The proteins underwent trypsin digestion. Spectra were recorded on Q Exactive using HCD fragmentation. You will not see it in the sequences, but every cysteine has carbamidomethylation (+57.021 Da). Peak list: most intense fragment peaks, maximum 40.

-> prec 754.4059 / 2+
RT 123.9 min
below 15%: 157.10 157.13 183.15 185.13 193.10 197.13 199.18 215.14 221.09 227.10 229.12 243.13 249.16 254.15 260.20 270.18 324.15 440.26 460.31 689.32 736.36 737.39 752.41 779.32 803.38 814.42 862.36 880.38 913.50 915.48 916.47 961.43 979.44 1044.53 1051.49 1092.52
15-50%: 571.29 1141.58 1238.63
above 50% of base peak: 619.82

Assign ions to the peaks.
157.10 b2, 227.10 int PE, 260.20 y2, 270.18 b3, 324.15 int PPE, 460.31 y4, 571.29 y9++, 619.82 y10++, 752.41 y6, 779.32 int PPEYYE, 915.48 y7, 1044.53 y8, 1141.58 y9, 1238.63 y10

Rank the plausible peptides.
GVIPPEYYETVLK - 99%

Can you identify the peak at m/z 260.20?
The peak at m/z 260.20 is assigned to y2, which represents the last 2 residues (LK), charge 1+.

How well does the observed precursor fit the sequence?
From the calculated m/z, 754.4058, an error of +0.2 ppm follows.